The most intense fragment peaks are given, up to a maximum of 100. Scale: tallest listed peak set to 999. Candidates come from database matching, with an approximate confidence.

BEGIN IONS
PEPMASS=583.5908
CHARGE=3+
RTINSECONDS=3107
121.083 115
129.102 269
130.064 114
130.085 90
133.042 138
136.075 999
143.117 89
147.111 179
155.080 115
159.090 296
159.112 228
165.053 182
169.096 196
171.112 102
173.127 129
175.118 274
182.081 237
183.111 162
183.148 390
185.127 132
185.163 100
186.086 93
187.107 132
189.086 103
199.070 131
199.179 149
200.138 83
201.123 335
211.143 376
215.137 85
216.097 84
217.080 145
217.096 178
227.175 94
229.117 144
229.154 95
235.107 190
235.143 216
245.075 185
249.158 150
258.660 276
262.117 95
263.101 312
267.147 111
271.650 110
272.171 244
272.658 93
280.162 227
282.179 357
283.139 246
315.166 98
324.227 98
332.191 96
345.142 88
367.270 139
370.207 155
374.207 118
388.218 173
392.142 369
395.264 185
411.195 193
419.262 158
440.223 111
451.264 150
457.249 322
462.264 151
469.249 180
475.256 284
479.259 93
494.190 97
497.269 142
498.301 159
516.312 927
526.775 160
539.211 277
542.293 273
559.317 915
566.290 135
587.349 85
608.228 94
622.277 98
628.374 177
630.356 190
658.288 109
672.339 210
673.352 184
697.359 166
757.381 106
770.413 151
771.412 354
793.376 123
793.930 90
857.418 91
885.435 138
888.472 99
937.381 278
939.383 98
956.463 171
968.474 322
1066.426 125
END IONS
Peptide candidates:
* FDEFFSEGC[+57.0215]APGSK[+43.0058]K (90%)
Modified residues: carbamidomethylation on C9 and carbamylation on K14; Monoisotopic mass: 1747.7512 Da; Error: -0.4 ppm; Intensity explained: 20%; Backbone bonds with an ion: 7 of 14; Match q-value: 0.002; Residues whose order the peaks leave open: F1-D2, F5-C9, G12-K14
Interpreted peaks: y1-H2O (129.102); y1-NH3 (130.085); Imm-C(cam) (133.042); y1 (147.111); a2 (235.107); b2 (263.101); y5-NH3^2+ (271.650); y5^2+ (280.162); y3-NH3 (388.218); b3 (392.142); y4 (462.264); b4 (539.211); y5-NH3 (542.293); y5 (559.317); y6 (630.356)

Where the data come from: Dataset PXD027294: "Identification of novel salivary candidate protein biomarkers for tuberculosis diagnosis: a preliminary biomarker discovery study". This sample is of Homo sapiens origin. Cleaved with trypsin. Note that the data were acquired on Q Exactive with HCD fragmentation.